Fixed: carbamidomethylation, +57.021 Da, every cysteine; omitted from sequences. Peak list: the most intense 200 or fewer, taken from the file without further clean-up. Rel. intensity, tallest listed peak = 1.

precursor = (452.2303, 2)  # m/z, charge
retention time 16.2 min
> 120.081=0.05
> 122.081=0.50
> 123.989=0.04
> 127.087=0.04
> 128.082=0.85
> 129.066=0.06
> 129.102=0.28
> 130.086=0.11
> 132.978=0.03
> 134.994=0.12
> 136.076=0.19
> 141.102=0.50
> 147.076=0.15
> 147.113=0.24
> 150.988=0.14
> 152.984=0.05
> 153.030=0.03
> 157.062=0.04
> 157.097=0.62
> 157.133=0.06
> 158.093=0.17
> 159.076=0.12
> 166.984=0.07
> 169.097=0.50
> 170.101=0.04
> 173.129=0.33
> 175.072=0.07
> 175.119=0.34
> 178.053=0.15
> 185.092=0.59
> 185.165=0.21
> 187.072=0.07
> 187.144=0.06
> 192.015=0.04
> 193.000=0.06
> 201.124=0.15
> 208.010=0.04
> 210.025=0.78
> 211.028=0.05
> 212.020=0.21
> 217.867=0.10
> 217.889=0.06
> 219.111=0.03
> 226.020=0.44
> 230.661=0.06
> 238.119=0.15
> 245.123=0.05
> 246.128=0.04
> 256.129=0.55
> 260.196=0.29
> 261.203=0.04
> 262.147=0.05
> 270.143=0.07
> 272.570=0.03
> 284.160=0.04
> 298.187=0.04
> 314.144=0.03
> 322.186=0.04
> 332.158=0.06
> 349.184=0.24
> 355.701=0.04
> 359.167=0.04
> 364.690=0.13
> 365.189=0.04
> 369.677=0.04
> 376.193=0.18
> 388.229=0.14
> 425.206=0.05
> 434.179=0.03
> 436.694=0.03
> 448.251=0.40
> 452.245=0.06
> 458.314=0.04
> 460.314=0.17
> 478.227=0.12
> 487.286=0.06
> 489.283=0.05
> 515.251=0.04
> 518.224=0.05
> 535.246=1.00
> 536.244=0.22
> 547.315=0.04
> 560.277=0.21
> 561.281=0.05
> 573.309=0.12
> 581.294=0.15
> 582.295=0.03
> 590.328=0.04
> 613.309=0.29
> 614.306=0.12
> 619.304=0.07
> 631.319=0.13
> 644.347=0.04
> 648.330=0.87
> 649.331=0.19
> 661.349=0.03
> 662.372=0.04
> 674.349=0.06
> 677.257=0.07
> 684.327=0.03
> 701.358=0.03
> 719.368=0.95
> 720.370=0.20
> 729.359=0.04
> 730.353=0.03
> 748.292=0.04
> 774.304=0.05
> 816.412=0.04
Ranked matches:
  SPALGESSR [99%]
Monoisotopic mass: 902.4458 Da
Precursor error: +0.3 ppm
Explained intensity: 36%
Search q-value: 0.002
Source protein: Meprin A subunit alpha (Mep1a, P28825)
Taxon: Mus musculus
Measured neutral mass: 902.446 Da
Fragment ions:
157.097	a2
158.093	y1-NH3
175.119	y1
185.092	b2
238.119	b3-H2O
245.123	y2-NH3
256.129	b3
262.147	y2
332.158	y3-NH3
349.184	y3
478.227	y4
518.224	y5-NH3
535.246	y5
648.330	y6
649.331	y6 isotope
701.358	y7-H2O
719.368	y7
720.370	y7 isotope
816.412	y8

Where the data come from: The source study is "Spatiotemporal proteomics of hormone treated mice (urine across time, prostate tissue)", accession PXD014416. Species sampled: Mus musculus. Recorded for this sample: material: urine; treatment: untreated (before hormone pellet); time: 0 weeks. Digestion was done with trypsin. Recorded with HCD fragmentation (instrument: Q Exactive).